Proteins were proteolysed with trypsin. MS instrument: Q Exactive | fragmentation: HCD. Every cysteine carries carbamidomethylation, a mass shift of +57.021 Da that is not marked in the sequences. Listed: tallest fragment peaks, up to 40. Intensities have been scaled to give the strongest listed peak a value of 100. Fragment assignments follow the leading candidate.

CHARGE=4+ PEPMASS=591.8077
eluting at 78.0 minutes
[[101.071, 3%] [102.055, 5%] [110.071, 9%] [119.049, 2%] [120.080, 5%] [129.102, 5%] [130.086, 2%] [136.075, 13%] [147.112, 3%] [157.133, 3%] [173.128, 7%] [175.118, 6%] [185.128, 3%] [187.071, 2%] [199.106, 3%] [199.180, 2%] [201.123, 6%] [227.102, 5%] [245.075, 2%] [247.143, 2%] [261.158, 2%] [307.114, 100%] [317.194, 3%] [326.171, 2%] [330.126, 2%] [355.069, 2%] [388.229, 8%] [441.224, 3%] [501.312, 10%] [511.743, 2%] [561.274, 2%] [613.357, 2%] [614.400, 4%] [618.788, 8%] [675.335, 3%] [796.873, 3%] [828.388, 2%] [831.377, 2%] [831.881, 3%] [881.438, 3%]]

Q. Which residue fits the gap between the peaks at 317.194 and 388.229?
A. The difference is 71.035, which corresponds to alanine (A), residue mass 71.037.

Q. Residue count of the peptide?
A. It contains 21 residues.

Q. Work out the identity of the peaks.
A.
175.12: y1 +R
317.19: y3 +AA
388.23: y4 +A
501.31: y5 +I
614.40: y6 +I
828.39: b6
511.74: b8^2 +HG
561.27: b9^2 +V
618.79: b10^2 +D
675.34: b11^2 +I
796.87: b13^2 +QD
831.38: b14-H2O^2
831.88: b14-NH3^2
102.06: a1
101.07: imm. Q
110.07: imm. H
136.08: imm. Y

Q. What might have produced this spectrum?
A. ERYELHHGVDIQDSAIIAAAR (near certain, 99%)

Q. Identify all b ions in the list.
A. b6, b8, b9, b10, b11 and b13.

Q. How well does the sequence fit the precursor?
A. That is an error of +1.5 ppm, since the calculated m/z is 591.8068.

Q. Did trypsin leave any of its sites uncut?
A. After R2; 1 in total.

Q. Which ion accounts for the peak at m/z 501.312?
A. The ion observed at m/z 501.312 is y5. It represents the last 5 residues (IAAAR), charge 1+.